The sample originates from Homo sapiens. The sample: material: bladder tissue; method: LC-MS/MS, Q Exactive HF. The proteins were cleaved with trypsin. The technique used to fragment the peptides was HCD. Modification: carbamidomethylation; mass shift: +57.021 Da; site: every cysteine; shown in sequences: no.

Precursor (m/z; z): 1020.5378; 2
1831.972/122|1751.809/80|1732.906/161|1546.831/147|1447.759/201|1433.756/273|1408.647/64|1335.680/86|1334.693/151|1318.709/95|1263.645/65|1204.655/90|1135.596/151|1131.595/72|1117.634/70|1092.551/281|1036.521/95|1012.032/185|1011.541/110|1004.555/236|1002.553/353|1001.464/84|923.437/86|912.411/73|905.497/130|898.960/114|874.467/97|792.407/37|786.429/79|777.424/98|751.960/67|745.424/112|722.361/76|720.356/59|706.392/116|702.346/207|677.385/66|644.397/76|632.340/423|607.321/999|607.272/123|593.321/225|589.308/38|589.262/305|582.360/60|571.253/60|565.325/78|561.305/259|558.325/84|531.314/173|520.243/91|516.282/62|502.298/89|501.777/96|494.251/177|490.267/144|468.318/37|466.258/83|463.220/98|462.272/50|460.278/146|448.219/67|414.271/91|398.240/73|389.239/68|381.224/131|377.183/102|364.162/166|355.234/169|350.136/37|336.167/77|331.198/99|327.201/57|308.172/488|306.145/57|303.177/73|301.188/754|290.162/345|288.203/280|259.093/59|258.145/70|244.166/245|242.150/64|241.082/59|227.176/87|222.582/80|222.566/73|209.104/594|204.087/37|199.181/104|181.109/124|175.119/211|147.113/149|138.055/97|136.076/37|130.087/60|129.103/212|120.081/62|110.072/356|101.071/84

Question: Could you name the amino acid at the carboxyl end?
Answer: The residue is lysine (K).

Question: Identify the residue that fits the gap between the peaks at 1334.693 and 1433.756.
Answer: The residue mass of valine (V) is 99.068, which matches the gap of 99.063.

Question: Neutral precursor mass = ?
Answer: 2039.061 Da [(m/z − 1.00728) × 2].

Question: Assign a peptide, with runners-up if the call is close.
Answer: HAVWVENSIVQAVPEHPK (high)

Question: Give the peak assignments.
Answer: [(607.321, "y5"), (209.104, "b2"), (308.172, "b3"), (110.072, "immonium H"), (290.162, "b3-H2O"), (1433.756, "b13"), (244.166, "y2"), (1004.555, "y9"), (593.321, "b5"), (129.103, "y1-H2O"), (1447.759, "y13"), (1012.032, "p-NH3(2+)"), (494.251, "b4"), (364.162, "int. PEH"), (1732.906, "y15"), (1334.693, "b12"), (1135.596, "b10"), (147.113, "y1"), (1546.831, "y14"), (381.224, "y3"), (905.497, "y8"), (181.109, "a2"), (1831.972, "y16"), (706.392, "y6"), (898.960, "b16(2+)"), (1011.541, "p-H2O(2+)"), (777.424, "y7"), (1318.709, "y12"), (1036.521, "b9"), (923.437, "b8"), (101.071, "immonium Q"), (466.258, "a4"), (565.325, "a5"), (722.361, "b6"), (398.240, "int. VQAV"), (1117.634, "y10"), (1263.645, "b11"), (130.087, "y1-NH3"), (589.308, "y5-H2O")]

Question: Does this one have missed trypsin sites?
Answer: No missed cleavages.